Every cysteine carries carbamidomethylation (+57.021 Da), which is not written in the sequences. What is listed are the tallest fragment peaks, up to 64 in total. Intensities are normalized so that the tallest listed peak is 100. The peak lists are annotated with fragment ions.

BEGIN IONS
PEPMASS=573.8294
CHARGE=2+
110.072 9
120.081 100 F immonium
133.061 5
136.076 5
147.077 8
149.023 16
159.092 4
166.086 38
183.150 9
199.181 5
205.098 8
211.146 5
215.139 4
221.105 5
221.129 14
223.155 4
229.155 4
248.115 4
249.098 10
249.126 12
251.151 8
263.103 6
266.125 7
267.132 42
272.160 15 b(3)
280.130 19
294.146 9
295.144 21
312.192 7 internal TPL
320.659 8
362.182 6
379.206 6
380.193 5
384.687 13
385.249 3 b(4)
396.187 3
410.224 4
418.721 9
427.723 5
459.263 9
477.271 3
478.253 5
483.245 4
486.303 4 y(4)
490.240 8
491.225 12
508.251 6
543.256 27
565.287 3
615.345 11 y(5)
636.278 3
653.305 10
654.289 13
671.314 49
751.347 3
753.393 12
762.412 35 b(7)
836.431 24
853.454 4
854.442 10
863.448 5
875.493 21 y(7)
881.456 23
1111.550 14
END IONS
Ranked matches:
#1 SAIIFETPLR [65%]
Precursor neutral mass: 1145.644 Da

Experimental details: The sample originates from Homo sapiens. Enzyme: trypsin. The mass spectrometer used for acquisition was LTQ Orbitrap Elite. The software merged each recognised isotope cluster into one peak at charge 1.